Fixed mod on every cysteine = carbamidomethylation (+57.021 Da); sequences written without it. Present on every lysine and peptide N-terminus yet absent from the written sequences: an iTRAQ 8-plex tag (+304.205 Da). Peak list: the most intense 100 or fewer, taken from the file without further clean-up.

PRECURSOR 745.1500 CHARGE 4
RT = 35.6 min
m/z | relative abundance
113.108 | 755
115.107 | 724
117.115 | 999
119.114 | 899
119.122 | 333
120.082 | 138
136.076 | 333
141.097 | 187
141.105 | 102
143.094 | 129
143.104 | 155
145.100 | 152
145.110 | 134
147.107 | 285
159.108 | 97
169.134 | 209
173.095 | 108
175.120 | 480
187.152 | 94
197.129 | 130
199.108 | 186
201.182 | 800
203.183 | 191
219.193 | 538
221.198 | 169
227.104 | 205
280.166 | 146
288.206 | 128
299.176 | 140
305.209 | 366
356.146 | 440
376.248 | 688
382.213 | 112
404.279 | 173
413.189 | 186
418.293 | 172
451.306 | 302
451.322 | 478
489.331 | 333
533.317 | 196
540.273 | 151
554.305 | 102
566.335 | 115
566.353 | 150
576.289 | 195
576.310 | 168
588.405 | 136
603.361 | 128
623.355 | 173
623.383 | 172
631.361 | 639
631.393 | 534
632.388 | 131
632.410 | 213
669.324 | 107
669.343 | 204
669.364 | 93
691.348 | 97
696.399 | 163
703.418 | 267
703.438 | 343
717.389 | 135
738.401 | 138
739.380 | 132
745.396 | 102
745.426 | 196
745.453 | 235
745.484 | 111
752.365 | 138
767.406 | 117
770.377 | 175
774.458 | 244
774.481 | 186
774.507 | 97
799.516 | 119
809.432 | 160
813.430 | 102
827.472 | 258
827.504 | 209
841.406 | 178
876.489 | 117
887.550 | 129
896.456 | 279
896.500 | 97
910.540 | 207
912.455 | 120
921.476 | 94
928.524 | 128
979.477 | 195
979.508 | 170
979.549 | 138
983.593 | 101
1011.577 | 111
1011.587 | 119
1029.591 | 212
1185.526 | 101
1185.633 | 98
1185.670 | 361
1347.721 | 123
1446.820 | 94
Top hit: AIVDALPPPCESACTIPTDVDK
Conf.: 90%
Lower-ranked matches: none found
Modified residues: only the fixed ones | Elemental formula: C115[13C]14H213N31[15N]2O42S2 | Calculated mass: 2976.5398 Da | Intensity explained: 28% | Protein's organism: Felis catus | Neutral mass: 2976.571 Da
Fragment annotation: reporter 117.115 | reporter 119.114 | reporter 113.108 | reporter 115.107 | b1 376.248 | y1 451.322 | b4 703.438 | b2 489.331 | reporter 119.122 | b5 774.458 | y2 566.353 | b3 588.405 | b6 887.550 | y4-17^2 382.213

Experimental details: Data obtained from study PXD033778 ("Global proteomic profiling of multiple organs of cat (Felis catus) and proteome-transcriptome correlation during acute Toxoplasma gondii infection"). Sample: Felis catus. Sample conditions: time: 7 days post-infection. Cleavage enzyme: trypsin. Which instrument? TripleTOF 5600.